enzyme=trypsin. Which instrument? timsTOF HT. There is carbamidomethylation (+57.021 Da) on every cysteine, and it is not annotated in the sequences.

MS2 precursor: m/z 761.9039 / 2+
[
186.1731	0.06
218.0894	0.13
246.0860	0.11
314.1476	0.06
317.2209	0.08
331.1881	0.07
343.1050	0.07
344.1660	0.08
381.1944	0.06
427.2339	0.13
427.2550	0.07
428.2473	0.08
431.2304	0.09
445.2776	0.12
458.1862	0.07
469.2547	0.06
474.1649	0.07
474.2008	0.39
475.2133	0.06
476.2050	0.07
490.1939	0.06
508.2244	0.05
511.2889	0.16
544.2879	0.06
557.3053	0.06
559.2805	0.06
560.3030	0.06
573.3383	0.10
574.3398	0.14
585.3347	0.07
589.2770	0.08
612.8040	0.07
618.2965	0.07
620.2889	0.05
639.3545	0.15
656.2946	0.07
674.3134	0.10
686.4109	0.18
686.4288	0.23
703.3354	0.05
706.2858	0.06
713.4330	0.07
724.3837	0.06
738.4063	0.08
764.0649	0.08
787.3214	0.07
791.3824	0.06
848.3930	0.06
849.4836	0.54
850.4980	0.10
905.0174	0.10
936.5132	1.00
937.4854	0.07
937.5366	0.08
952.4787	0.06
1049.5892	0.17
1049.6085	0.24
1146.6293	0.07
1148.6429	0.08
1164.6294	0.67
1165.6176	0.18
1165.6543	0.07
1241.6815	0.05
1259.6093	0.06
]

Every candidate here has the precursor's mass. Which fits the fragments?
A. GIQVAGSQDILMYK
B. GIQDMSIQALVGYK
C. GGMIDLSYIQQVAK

Selected: C, GGMIDLSYIQQVAK. Count the b and y ions that match: 0 for A, 0 for B and 12 for C.

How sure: secure, 99%
Ions assigned: b3 at 246.09, y3 at 317.22, y4-NH3 at 428.25, y4 at 445.28, b5 at 474.20, y5 at 573.34, y11 2+ at 639.35, b7-H2O at 656.29, b7 at 674.31, y6 at 686.41, y13-H2O 2+ at 724.38, y7 at 849.48, y8 at 936.51, y9 at 1049.61, y10-H2O at 1146.63, y10 at 1164.63